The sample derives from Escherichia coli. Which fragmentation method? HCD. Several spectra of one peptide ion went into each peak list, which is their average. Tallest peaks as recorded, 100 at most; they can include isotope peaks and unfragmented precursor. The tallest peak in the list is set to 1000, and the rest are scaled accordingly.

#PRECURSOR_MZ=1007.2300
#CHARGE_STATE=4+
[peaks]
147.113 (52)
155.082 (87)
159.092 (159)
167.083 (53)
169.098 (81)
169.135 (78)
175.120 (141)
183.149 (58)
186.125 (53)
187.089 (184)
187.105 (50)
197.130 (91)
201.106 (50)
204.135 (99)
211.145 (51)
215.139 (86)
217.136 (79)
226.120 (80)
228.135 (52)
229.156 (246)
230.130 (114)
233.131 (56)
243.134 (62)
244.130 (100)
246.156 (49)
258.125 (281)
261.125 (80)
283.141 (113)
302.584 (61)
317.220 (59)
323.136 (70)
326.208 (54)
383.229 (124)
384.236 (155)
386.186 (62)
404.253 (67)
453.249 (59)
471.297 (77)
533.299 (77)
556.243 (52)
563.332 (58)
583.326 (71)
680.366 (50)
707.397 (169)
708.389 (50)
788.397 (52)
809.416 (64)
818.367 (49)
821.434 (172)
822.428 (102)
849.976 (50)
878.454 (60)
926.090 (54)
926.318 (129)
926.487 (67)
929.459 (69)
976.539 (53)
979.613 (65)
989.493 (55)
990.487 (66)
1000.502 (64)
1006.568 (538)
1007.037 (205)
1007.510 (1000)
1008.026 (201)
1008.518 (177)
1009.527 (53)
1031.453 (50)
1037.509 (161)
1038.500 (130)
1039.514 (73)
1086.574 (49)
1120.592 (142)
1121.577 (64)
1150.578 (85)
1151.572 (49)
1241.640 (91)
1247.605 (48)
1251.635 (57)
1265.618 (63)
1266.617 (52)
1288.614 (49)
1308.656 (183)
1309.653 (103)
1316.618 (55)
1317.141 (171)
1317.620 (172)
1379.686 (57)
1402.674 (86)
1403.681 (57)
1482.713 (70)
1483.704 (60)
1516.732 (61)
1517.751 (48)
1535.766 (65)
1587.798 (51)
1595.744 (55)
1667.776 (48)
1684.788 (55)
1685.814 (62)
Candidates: {"KLMPNVAAFNSDNPAN(deam)PYMEGEVNLGMIWNGSAFVAR": "55%", "KLMPNVAAFNSDNPANPYMEGEVN(deam)LGMIWNGSAFVAR": "20%", "KLMPNVAAFNSDN(deam)PANPYMEGEVNLGMIWNGSAFVAR": "10%", "none of these": "15%"}
Species: Escherichia coli
Fragment ions under the best match:
175.12,y1
246.16,y2
563.33,y5
707.40,y7
821.43,y8
1120.59,y10
1251.64,y11
1308.66,y12
1535.77,y14
1086.57,b10
1288.61,b12
1402.67,b13
1685.81,b16
989.49,y9-H2O
990.49,y9-NH3
809.42,y15-NH3²⁺
453.25,b4-NH3
1482.71,b14-NH3
1667.78,b16-H2O
283.14,internal-NPA
159.09,imm W
708.39,y7 isotope
822.43,y8 isotope
1121.58,y10 isotope
1309.65,y12 isotope
1403.68,b13 isotope
1483.70,b14-NH3 isotope